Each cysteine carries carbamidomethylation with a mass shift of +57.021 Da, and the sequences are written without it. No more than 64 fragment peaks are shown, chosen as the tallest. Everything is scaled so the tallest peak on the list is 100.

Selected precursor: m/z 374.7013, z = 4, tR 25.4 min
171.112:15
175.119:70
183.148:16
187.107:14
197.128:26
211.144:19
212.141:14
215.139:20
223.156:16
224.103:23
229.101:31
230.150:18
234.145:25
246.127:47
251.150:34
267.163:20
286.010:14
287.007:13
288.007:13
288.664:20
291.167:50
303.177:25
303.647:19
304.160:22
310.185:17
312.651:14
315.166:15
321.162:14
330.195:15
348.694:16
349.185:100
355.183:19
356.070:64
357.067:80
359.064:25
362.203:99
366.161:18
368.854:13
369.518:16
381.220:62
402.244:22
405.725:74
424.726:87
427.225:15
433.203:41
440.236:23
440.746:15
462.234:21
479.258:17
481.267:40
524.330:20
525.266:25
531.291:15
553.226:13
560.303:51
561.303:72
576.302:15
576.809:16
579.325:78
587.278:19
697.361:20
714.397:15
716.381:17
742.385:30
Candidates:
1. KTQNDVLHAENVK - 90%
Modified residues: none | Molecular formula: C63H106N20O22 | Theoretical neutral mass: 1494.7791 Da | Precursor error: -2.0 ppm | Intensity explained: 15% | Backbone bonds with an ion: 5 of 12 | Measured neutral mass: 1494.776 Da | Residues whose order the peaks leave open: K1-T2, Q3-D5, A9-K13
Ions assigned:
| m/z | ion |
|---|---|
| 212.141 | b2-H2O+ |
| 230.150 | b2+ |
| 349.185 | y6++ |
| 405.725 | y7++ |
| 560.303 | y5+ |
| 587.278 | b5+ |
| 697.361 | y6+ |

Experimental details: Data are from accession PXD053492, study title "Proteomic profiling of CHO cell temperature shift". The sample is from Cricetulus griseus. Proteolytic enzyme: trypsin. The measurements used Orbitrap Eclipse as the mass spectrometer and HCD for fragmentation.